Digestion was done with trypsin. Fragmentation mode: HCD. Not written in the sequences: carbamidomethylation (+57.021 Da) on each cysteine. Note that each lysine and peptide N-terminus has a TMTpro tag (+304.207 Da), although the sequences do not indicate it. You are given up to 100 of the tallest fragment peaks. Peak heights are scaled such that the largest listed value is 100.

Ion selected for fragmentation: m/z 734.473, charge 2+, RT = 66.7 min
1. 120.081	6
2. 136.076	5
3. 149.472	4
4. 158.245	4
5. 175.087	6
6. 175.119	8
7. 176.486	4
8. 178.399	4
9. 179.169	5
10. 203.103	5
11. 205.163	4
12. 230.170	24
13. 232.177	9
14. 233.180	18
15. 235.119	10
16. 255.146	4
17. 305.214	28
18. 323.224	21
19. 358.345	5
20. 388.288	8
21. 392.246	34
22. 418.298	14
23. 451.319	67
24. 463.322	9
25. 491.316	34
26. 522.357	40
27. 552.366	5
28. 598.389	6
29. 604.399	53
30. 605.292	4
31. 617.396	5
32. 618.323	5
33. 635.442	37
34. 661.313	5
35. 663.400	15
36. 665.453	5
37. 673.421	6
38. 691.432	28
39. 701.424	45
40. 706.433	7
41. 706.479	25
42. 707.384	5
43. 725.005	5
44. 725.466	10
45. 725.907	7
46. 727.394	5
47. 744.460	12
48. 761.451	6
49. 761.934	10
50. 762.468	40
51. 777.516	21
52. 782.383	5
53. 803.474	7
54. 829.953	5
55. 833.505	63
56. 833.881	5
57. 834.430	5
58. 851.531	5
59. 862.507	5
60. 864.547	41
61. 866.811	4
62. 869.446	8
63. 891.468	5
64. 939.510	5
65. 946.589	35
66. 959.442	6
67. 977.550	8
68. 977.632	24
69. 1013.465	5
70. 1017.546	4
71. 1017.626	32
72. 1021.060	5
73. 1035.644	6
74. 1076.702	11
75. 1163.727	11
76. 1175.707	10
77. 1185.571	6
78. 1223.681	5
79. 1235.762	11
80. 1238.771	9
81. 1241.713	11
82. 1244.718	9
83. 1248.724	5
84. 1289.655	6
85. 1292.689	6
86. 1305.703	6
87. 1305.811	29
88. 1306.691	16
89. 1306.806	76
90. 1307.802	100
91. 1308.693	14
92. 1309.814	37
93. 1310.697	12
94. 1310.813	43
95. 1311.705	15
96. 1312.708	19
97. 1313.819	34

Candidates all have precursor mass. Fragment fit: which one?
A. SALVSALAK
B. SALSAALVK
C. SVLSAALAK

(C)

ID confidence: 0.99
Assignments:
m/z 451.319: y1+
m/z 833.505: b6+
m/z 604.399: b3+
m/z 864.547: y6+
m/z 522.357: y2+
m/z 762.468: b5+
m/z 635.442: y3+
m/z 946.589: b7+
m/z 392.246: b1+
m/z 491.316: b2+
m/z 1017.626: b8+
m/z 691.432: b4+
m/z 305.214: tag ion
m/z 706.479: y4+
m/z 977.632: y7+
m/z 777.516: y5+
m/z 744.460: b5-H2O+
m/z 1076.702: y8+
m/z 725.466: prec-H2O++
m/z 463.322: a2+
m/z 673.421: b4-H2O+